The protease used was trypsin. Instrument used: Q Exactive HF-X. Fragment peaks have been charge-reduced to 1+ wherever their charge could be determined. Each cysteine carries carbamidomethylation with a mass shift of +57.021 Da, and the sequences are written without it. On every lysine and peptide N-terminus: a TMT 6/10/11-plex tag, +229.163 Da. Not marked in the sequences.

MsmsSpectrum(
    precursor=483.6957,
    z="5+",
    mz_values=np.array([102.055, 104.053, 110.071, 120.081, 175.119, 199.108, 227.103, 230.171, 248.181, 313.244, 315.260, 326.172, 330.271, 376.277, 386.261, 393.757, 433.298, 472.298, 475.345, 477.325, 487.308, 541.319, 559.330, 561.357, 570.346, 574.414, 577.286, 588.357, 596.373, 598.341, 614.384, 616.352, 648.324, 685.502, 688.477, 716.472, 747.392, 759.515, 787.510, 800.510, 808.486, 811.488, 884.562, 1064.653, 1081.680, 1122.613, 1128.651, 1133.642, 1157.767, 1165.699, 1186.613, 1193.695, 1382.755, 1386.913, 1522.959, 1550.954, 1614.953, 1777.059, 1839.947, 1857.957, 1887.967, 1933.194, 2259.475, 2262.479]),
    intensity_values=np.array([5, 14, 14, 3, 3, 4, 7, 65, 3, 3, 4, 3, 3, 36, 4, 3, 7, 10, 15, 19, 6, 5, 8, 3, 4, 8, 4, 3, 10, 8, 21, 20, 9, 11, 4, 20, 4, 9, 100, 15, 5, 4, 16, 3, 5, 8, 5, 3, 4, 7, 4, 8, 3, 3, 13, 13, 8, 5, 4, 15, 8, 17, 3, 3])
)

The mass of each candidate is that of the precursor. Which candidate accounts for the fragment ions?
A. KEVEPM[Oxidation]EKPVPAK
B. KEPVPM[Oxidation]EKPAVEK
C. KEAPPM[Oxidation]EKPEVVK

Best fit: C
The counts of b and y ions that match are 2 for A, 2 for B and 10 for C.

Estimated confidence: confident
Labelled peaks: 102.055 (immonium E) | 104.053 (immonium M) | 230.171 (whole tag) | 326.172 (internal-PEV) | 376.277 (y_1) | 475.345 (y_2) | 574.414 (y_3) | 688.477 (a_2) | 716.472 (b_2) | 759.515 (a_3) | 787.510 (b_3) | 800.510 (y_5) | 884.562 (b_4) | 1064.653 (b_6-CH4SO) | 1128.651 (b_6) | 1157.767 (y_6) | 1193.695 (b_7-CH4SO) | 1550.954 (b_8-CH4SO) | 1614.953 (b_8) | 1777.059 (b_10-CH4SO)